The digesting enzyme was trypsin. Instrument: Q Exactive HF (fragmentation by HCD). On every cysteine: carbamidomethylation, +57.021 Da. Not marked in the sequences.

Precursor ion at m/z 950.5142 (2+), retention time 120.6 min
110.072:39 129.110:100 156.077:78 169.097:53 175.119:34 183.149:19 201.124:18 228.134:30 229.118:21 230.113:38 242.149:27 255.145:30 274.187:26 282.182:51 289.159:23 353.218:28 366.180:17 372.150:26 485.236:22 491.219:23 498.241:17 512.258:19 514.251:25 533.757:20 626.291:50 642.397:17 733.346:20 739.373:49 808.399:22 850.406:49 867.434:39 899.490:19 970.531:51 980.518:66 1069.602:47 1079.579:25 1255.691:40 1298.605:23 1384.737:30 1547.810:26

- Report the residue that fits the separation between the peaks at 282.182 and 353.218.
  It works out to 71.036, which fits alanine (A) (residue mass 71.037).

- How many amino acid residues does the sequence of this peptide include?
  Peptide length = 18 residues.

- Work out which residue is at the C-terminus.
  R, that is, arginine.

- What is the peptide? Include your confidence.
  PALAYESVVAQEGSPILR (near certain)

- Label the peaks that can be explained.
  169.10 (b2) | 175.12 (y1) | 282.18 (b3) | 353.22 (b4) | 642.40 (y6) | 899.49 (y8) | 970.53 (y9) | 1069.60 (y10) | 1255.69 (y12) | 1298.61 (b13-NH3) | 1384.74 (y13) | 1547.81 (y14)

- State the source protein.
  Plexin-A1 (PLXNA1, Q9UIW2), residues 471 to 488.

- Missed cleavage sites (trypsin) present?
  None were missed.

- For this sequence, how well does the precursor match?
  Theoretical m/z = 950.5124, thus error = +1.9 ppm.

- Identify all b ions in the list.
  b2, b3 and b4.